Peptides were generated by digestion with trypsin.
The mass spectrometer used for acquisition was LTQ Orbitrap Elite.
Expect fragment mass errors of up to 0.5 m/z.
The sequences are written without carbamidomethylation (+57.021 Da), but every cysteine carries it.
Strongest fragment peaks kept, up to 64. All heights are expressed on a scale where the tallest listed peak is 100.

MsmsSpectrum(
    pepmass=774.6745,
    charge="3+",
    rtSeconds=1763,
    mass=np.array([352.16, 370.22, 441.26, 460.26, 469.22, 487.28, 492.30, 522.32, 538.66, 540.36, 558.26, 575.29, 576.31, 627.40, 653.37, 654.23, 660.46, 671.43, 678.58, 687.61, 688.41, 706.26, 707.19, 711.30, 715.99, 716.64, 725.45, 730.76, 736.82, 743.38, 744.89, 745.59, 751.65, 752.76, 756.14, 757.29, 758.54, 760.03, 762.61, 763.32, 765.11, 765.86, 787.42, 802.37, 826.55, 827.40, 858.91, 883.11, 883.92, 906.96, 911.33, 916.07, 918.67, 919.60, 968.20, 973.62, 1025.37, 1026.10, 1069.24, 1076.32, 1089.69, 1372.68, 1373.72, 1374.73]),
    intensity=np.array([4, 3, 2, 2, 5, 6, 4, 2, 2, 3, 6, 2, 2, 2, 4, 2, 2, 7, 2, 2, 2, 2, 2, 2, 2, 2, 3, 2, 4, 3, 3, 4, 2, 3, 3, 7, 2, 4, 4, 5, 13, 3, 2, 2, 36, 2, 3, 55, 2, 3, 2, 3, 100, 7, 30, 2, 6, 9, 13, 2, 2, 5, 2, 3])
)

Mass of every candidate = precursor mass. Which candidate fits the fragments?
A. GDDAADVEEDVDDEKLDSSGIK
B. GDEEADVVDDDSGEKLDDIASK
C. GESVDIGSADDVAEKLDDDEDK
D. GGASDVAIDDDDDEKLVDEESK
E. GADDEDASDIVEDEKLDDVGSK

Candidate D: GGASDVAIDDDDDEKLVDEESK. b and y ions with a match: 5 for A, 3 for B, 2 for C, 17 for D and 0 for E.

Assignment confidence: 99%
Peaks accounted for: 370.22 -> b5-18; 487.28 -> b6; 492.30 -> y4; 540.36 -> b7-18; 558.26 -> b7; 653.37 -> b8-18; 654.23 -> b8-18 isotope; 671.43 -> b8; 706.26 -> y6; 711.30 -> y12^2; 826.55 -> y14^2; 883.11 -> y15^2; 916.07 -> b18^2; 918.67 -> y16^2; 968.20 -> y17^2; 1069.24 -> y19^2